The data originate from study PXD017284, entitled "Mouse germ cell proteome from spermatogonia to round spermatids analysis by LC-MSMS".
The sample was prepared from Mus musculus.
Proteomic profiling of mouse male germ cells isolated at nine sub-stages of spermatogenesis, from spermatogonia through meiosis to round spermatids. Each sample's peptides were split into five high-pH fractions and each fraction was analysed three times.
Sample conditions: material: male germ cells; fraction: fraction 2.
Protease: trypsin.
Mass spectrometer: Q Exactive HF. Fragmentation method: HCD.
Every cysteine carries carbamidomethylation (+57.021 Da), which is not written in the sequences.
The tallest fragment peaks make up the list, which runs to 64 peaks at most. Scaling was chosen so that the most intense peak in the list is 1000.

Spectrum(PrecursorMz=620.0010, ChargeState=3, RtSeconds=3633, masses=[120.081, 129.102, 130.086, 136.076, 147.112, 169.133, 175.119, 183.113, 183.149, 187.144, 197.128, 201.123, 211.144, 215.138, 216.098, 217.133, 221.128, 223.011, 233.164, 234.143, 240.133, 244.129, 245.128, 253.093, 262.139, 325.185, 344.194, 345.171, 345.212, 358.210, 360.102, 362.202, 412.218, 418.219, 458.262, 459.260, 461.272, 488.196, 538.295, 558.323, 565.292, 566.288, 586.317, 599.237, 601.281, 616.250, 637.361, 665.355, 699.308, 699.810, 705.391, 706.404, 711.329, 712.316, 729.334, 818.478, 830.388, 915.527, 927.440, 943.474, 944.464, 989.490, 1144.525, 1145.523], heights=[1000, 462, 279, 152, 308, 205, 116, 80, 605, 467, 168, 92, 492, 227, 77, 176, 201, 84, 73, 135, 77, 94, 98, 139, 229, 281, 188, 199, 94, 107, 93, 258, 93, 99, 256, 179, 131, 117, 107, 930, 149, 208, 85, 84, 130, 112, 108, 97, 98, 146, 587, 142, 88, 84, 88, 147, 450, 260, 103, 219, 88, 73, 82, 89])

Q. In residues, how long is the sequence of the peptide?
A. Residue count: 16.

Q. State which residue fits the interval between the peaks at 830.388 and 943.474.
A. Taking the difference yields 113.086, in agreement with leucine or isoleucine (L/I), residue mass 113.084.

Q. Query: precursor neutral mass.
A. Applying (m/z − 1.00728) × 3 yields 1856.981 Da.

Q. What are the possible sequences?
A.
1. TLQKDEDIPLFPVQSK: 0.99

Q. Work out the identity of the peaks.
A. 120.081 [imm F], 129.102 [y1-H2O+], 130.086 [y1-NH3+], 147.112 [y1+], 183.149 [int. IP-CO], 187.144 [a2+], 197.128 [b2-H2O+], 211.144 [int. IP], 215.138 [b2+], 216.098 [int. QS], 217.133 [int. FP-CO], 234.143 [y2+], 244.129 [int. KD], 245.128 [int. FP], 325.185 [b3-H2O+], 344.194 [y3-H2O+], 358.210 [int. PLF], 360.102 [int. DED], 362.202 [y3+], 412.218 [int. PVQS], 458.262 [y8++], 461.272 [y4+], 488.196 [int. KDED], 558.323 [y5+], 586.317 [b5+], 705.391 [y6+], 818.478 [y7+], 830.388 [b7+], 915.527 [y8+], 943.474 [b8+]

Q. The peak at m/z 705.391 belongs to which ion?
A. The ion at m/z 705.391 is y6+, corresponding to the last 6 residues (FPVQSK), charge 1+.

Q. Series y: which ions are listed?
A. y1, y2, y3, y4, y5, y6, y7 and y8.

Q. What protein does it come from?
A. ATP-dependent RNA helicase DDX24 (Ddx24, Q9ESV0), residues 705 to 720.